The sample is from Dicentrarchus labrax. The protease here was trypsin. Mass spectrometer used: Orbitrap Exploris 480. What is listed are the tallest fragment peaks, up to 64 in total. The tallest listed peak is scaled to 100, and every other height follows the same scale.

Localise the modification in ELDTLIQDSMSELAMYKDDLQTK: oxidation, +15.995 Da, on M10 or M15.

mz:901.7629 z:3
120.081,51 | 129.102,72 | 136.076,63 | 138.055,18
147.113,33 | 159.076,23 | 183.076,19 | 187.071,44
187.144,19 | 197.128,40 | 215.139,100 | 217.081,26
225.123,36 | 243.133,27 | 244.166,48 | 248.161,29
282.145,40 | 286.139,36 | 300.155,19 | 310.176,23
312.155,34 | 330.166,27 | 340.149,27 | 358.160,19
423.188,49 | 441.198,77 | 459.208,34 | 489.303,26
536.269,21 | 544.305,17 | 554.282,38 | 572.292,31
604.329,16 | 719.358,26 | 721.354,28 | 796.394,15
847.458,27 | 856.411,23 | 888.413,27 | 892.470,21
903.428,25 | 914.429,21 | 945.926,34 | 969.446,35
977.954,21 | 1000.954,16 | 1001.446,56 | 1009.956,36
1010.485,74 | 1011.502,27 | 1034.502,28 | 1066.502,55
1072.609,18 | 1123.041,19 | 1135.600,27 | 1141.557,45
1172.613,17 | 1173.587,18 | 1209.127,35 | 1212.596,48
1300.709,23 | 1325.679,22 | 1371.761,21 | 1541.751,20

y_9 at 1141.557, y_10 at 1212.596 and y_11 at 1325.679 can be matched with the modification on M10, but not with it on M15. M10 carries the modification: ELDTLIQDSM[Oxidation]SELAMYKDDLQTK.

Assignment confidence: secure
What each peak is:
147.113: y_1
248.161: y_2
489.303: y_4
604.329: y_5
719.358: y_6
847.458: y_7
1141.557: y_9
1212.596: y_10
1325.679: y_11
1541.751: y_13
888.413: y_15++
945.926: y_16++
1009.956: y_17++
1066.502: y_18++
1123.041: y_19++
243.133: b_2
358.160: b_3
459.208: b_4
572.292: b_5
129.102: y_1-H2O
856.411: y_15-CH4SO++
977.954: y_17-CH4SO++
1000.954: y_17-H2O++
1001.446: y_17-NH3++
1034.502: y_18-CH4SO++
225.123: b_2-H2O
340.149: b_3-H2O
441.198: b_4-H2O
554.282: b_5-H2O
215.139: a_2
330.166: a_3
217.081: DT internal
136.076: Imm-Y